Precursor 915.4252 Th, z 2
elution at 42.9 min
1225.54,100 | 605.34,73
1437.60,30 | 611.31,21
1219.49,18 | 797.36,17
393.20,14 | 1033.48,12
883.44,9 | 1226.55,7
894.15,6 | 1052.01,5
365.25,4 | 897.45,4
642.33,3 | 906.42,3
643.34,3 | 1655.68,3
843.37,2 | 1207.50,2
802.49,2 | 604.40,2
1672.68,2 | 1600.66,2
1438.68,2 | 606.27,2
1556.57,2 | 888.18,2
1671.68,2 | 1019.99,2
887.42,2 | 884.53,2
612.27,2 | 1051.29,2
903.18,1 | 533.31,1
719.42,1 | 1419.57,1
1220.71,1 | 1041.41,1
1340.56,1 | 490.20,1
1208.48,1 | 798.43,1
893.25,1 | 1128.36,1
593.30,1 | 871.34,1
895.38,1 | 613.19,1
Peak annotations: 611.31 y_5; 797.36 y_7 +AD; 1225.54 y_11; 1437.60 y_13 +PD; 393.20 b_1 +[TMT6plex]-Y; 605.34 b_3 +PD; 1033.48 b_7; 1219.49 b_9 +AD; 1655.68 b_13; 1207.50 y_11-H2O; 604.40 y_11-H2O(2+); 365.25 a_1; 906.42 p-H2O(2+); 606.27 b_3 isotope; 612.27 y_5 isotope; 798.43 y_7 isotope; 1226.55 y_11 isotope; 1438.68 y_13 isotope
Putative peptide: [TMT6plex]-YPDPSEDADSSYVR
Match confidence: 0.99
PTMs: a TMT 6/10/11-plex tag on the N-terminus
Chemical formula: C76[13C]4H117N18[15N]O30
Precursor error: +2.2 ppm
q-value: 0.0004
Protein's organism: Homo sapiens
Neutral mass: 1828.836 Da
Order not fixed by the main ion series: P2-D3, P4-D7, A8-D9, S10-V13

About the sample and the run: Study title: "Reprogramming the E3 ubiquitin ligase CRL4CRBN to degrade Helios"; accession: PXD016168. The sample is from Homo sapiens. The sample: run type: fraction series; strain: Jurkat; material: cells; health: T-cell acute lymphoblastic leukemia cell line; time: 4 hours; tmt channels: vehicle (DMSO) x3, ALV1 1 µM, ALV2 1 µM; fraction: 2. Enzyme used for proteolysis: trypsin. Instrument used: Orbitrap Fusion Lumos. Fragmentation used: CID. Fragment tolerance: 0.5 m/z.